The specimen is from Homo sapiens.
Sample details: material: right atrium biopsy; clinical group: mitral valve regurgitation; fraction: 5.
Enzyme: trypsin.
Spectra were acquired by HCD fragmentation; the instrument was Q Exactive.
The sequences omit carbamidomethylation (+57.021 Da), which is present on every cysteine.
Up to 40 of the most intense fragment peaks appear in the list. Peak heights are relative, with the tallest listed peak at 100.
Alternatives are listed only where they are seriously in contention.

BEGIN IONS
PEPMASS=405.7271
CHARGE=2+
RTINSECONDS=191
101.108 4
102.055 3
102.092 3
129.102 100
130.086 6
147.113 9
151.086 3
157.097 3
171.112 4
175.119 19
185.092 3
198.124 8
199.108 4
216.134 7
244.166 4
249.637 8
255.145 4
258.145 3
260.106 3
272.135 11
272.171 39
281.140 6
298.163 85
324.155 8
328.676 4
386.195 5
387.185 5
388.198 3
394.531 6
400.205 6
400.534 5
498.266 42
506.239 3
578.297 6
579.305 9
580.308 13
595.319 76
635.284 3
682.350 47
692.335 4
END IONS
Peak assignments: 175.119 is y1, 272.171 is y2, 498.266 is y4, 249.637 is y4^2, 595.319 is y5, 298.163 is y5^2, 682.350 is y6, 216.134 is b2, 255.145 is y2-NH3, 578.297 is y5-NH3, 198.124 is b2-H2O, 199.108 is b2-NH3, 101.108 is a1, 157.097 is internal-SP-CO, 185.092 is internal-SP, 324.155 is internal-PPE, 102.055 is imm E
Suggested sequence: KSPPEPR, probability 0.99
Modified residues: none; Precursor error: +0.1 ppm; Intensity explained: 63%; Bond coverage: 5 of 6; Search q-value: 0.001; Residues the ladder does not order: P4-E5